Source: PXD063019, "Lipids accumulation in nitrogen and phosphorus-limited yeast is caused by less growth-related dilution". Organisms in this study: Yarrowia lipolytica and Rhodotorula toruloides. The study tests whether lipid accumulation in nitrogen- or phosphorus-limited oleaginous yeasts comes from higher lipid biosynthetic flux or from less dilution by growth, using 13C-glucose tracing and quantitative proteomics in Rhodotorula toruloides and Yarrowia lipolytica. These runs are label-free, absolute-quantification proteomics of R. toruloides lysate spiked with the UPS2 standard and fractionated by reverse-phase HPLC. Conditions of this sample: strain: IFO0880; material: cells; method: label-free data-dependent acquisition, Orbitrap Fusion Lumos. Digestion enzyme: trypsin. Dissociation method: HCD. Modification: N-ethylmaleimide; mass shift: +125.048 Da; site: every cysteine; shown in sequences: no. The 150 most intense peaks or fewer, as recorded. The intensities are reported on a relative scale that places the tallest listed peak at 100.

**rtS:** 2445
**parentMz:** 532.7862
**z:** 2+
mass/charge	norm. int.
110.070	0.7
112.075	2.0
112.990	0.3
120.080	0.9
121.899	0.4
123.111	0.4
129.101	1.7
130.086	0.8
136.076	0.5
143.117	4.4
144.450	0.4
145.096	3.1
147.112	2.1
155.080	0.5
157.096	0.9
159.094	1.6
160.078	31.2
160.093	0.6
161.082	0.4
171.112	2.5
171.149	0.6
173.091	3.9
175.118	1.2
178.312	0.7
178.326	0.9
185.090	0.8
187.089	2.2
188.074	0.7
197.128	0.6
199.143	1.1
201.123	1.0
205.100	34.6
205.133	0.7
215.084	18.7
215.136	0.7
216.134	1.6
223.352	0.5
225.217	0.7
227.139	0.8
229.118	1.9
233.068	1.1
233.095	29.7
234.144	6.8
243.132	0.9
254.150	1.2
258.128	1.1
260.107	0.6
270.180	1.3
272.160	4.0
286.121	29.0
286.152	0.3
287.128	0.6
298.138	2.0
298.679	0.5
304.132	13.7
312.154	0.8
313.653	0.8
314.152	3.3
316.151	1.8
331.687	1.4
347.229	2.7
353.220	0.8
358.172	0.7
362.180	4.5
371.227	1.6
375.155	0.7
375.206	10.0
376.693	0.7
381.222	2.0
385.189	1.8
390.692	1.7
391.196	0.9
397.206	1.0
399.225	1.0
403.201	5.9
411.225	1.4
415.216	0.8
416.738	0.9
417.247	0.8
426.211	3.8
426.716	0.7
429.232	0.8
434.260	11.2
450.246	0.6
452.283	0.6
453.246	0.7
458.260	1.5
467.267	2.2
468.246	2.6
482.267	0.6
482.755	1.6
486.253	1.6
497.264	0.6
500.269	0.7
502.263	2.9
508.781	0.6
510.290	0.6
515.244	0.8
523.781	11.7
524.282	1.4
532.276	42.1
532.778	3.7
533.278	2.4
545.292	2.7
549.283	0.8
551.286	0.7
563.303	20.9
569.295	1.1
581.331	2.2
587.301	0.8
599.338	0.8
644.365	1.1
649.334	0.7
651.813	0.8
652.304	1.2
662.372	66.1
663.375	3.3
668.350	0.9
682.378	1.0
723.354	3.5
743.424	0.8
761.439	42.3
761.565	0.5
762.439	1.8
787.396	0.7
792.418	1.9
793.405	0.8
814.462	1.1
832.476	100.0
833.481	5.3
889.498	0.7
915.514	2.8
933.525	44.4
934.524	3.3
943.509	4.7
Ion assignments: 832.476 (y8); 662.372 (y6); 933.525 (y9); 761.439 (y7); 205.100 (a2); 233.095 (b2); 286.121 (b3-H2O); 563.303 (y5); 215.084 (b2-H2O); 304.132 (b3); 523.781 (p-H2O++); 434.260 (y4); 375.206 (a4); 234.144 (y2); 403.201 (b4); 833.481 (y8 iso1); 143.117 (int(AV-CO)); 272.160 (int(TAV)); 173.091 (int(TA)); 934.524 (y9 iso1); 663.375 (y6 iso1); 145.096 (int(TA-CO)); 502.263 (b5); 915.514 (y9-H2O); 347.229 (y3); 545.292 (y5-H2O); 171.112 (int(AV)); 467.267 (y9++); 147.112 (y1); 381.222 (y7++); 298.138 (int(VES-H2O)); 229.118 (int(VE)); 385.189 (b4-H2O); 762.439 (y7 iso1); 316.151 (int(VES)); 129.101 (y1-H2O); 371.227 (int(TAVV)); 216.134 (y2-H2O); 458.260 (y9-H2O++); 524.282 (p-H2O++ iso1); 331.687 (y6++); 270.180 (int(AVV)); 254.150 (int(TAV-H2O)); 814.462 (y8-H2O); 199.143 (int(VV)); 644.365 (y6-H2O); 201.123 (int(SI)); 399.225 (int(AVVE)); 416.738 (y8++); 429.232 (int(VESI)); 743.424 (y7-H2O); 415.216 (int(VVES)); 130.086 (y1-NH3); 171.149 (int(VV-CO)); 155.080 (int(TA-H2O))
Proposed peptide: MTAVVESISK
Certainty: 99%
Modifications: none; Elemental formula: C45H81N11O16S; Cleavages seen: 9 of 9; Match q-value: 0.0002; Protein's organism: Rhodotorula toruloides